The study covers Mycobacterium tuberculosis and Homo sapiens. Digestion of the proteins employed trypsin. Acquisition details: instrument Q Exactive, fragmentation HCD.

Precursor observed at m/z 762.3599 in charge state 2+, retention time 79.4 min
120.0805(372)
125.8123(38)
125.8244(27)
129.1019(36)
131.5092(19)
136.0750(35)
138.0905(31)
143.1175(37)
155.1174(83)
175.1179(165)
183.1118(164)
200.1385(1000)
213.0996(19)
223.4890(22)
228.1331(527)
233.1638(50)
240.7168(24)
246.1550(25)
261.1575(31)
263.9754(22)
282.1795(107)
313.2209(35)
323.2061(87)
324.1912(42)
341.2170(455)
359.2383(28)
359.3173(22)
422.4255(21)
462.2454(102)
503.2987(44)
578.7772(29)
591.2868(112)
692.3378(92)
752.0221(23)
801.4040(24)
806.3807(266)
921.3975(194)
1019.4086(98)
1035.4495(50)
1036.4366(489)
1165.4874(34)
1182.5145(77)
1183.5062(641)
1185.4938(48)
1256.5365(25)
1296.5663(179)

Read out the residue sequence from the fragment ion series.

The precursor, m/z 762.3599 with charge state 2+, has neutral mass 1522.705 Da.

y fragments, read from the C-terminus, starting with one water and one proton (19.018):
y1 175.1179: +156.1001 = R
y2 246.1550: +71.0371 = A
y3 359.2383: +113.0833 = L/I
y4 462.2454: +103.0071 = C
y5 591.2868: +129.0414 = E
y6 692.3378: +101.0510 = T
y7 806.3807: +114.0429 = N
y8 921.3975: +115.0168 = D
y9 1036.4366: +115.0391 = possibly D
y10 1183.5062: +147.0696 = F
Delta (MH+ - last y): 340.21 = a gap, not read here

b series | from N-terminus | start H+ (1.007):
b2 228.1331: +227.1258 = a gap, perhaps A + R, or L/I + N, or Q + V
b3 341.2170: +113.0839 = L/I
b 1165.4874: +824.2704 = a gap, not read here
Subtract the last b ion from the whole peptide (MH+, less water): 340.21 = a gap, not read here

Combined: [gap 227.1258]LF[gap 115.0391]DNTECLAR. These steps give only the mass of each gap. L stands for leucine or isoleucine, which have the same mass.

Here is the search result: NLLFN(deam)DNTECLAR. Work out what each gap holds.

227.1258 Da is NL, whose residues add up to 227.127.
115.0391 Da is N(deam), whose residues add up to 115.027.
The peptide's calculated mass is 1522.709 Da.

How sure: 99%
Peak assignments:
- 120.0805: immonium F
- 175.1179: y1
- 200.1385: a2
- 228.1331: b2
- 233.1638: internal LF-28
- 246.1550: y2
- 261.1575: internal LF
- 313.2209: a3
- 323.2061: b3-18
- 324.1912: b3-17
- 341.2170: b3
- 359.2383: y3
- 462.2454: y4
- 591.2868: y5
- 692.3378: y6
- 806.3807: y7
- 921.3975: y8
- 1019.4086: y9-17
- 1036.4366: y9
- 1165.4874: b10
- 1183.5062: y10
- 1296.5663: y11